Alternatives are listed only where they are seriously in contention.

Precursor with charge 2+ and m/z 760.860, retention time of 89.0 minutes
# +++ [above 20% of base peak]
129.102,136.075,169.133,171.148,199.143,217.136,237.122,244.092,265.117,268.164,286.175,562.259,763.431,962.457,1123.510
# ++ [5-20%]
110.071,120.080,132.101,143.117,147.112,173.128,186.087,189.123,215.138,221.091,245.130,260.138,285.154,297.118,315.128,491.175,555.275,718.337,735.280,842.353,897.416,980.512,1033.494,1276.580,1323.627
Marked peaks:
mz,ion
147.112,y1
555.275,y5
718.337,y6
962.457,y8
1033.494,y9
1276.580,y11
245.130,b2
129.102,y1-H2O
217.136,a2
297.118,int NEA-H2O
315.128,int NEA
120.080,imm F
136.075,imm Y
Assignment: LMNEAPFYSAYSK - 99%
Calculated monoisotopic mass: 1519.7017 Da
Share of listed intensity explained: 31%
Backbone bonds with an ion: 6 of 12
Source protein: Signal transducing adaptor molecule (SH3 domain and ITAM motif) 2 (STAM2, A0A671X2I0)
Species: Sparus aurata
Order not fixed by the main ion series: L1-M2, N3-E4, P6-F7, S9-S12
Looks chimeric with: VVSLPEYSEELEK (2+, m/z 761.39): b2 199.143, b3 286.175, y7 897.416, y9 1123.510, y11 1323.627

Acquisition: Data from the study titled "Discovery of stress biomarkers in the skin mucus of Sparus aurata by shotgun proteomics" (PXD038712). The sample analysed here came from Sparus aurata. Cleaved with trypsin. Instrument = Q Exactive.